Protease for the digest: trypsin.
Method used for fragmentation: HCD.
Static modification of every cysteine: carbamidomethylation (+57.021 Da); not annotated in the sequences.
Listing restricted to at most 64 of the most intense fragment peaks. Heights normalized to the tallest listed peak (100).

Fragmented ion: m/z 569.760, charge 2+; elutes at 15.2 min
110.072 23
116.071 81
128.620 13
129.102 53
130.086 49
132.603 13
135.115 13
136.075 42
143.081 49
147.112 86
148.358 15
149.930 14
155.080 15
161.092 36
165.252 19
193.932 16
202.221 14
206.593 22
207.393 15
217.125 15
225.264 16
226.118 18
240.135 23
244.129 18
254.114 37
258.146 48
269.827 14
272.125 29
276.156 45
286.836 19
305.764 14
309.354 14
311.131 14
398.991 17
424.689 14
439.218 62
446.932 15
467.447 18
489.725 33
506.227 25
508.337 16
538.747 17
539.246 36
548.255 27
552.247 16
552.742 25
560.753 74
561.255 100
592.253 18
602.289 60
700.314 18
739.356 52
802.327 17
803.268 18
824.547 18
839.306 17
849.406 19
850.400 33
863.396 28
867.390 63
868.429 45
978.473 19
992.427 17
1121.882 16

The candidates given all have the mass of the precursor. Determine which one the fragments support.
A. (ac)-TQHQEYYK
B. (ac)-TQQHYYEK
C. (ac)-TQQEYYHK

(ac)-TQQHYYEK, listed as B. Series b and y, matched ions: 5 for A, 8 for B and 4 for C.

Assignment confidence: 99%
Annotation: y1 (147.112), y2 (276.156), y3 (439.218), y4 (602.289), y6 (867.390), b2 (272.125), b5 (700.314), b7 (992.427), y1-H2O (129.102), y1-NH3 (130.086), y2-H2O (258.146), y7-NH3++ (489.725), b2-H2O (254.114), a1 (116.071), a2 (244.129), precursor-H2O++ (560.753), precursor-NH3++ (561.255), int QHYY (592.253), H immonium (110.072), Y immonium (136.075)